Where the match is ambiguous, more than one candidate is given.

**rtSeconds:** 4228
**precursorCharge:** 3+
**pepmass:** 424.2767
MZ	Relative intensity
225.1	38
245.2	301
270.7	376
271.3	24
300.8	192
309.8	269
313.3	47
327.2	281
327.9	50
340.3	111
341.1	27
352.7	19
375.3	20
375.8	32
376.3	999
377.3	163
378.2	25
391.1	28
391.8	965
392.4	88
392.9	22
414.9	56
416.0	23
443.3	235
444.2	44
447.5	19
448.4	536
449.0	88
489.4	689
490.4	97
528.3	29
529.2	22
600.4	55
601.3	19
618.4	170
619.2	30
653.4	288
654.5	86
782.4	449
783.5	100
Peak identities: 376.3 (y1 +K(+229.16)); 489.4 (y2 +I); 245.2 (y2^2+); 618.4 (y3 +E); 309.8 (y3^2+); 414.9 (y5^2+ +PL); 443.3 (b2 +(+229.16)-NV); 270.7 (b3^2+ +P); 653.4 (b4 +L); 327.2 (b4^2+); 782.4 (b5 +E); 391.8 (b5^2+); 448.4 (b6^2+ +I); 600.4 (y3-18); 377.3 (y1 iso1); 444.2 (b2 iso1); 490.4 (y2 iso1); 601.3 (y3-18 iso1); 619.2 (y3 iso1); 654.5 (b4 iso1); 783.5 (b5 iso1)
Assignment: (+229.16)-NVPLEIK(+229.16)
Confidence: 0.98
Modifications: a TMT 6/10/11-plex tag on the N-terminus and a TMT 6/10/11-plex tag on K7; Formula: C53[13C]8H105N11[15N]2O15; Calculated mass: 1269.8062 Da; Error: +1.6 ppm; Bonds covered: 5 of 6; From protein: peptidylprolyl isomerase (PCC_0420, B1X4J1); Protein positions: 281-287; Order taken from the database: N1-V2

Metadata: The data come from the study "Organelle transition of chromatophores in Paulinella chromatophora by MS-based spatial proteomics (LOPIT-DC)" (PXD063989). The sample originates from Paulinella chromatophora. Sample details: material: cells; channels: 10 differential centrifugation fractions plus whole cell lysate. Protease for the digest: trypsin. These are CID spectra acquired on Orbitrap Fusion Lumos. Fragment tolerance: 0.5 m/z.